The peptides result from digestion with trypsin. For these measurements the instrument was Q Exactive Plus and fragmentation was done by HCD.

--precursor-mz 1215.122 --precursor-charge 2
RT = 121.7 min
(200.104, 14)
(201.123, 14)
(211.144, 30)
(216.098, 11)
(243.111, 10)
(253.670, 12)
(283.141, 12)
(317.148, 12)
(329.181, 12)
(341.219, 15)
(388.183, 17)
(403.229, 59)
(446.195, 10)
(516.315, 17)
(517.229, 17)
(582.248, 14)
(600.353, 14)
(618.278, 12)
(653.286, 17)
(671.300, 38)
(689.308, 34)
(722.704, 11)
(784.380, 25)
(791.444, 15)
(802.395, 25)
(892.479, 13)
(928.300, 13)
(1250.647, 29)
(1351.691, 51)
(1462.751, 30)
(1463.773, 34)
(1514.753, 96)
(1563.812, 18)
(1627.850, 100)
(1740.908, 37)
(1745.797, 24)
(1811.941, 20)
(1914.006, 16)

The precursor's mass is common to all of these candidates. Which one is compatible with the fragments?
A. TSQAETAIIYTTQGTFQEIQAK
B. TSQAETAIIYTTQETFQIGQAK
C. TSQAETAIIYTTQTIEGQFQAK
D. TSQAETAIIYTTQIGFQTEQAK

Final answer: B, TSQAETAIIYTTQETFQIGQAK. Matched b and y ions per candidate: 12 for A, 16 for B, 12 for C and 12 for D.

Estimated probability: 0.99
Peak labels: 200.104 is internal QA; 201.123 is y2-NH3; 216.098 is internal SQ; 317.148 is b3; 329.181 is y3-NH3; 388.183 is b4; 403.229 is y4; 516.315 is y5; 517.229 is b5; 618.278 is b6; 671.300 is b7-H2O; 689.308 is b7; 784.380 is b8-H2O; 791.444 is y7; 802.395 is b8; 892.479 is y8; 1250.647 is y11; 1351.691 is y12; 1514.753 is y13; 1627.850 is y14; 1740.908 is y15; 1811.941 is y16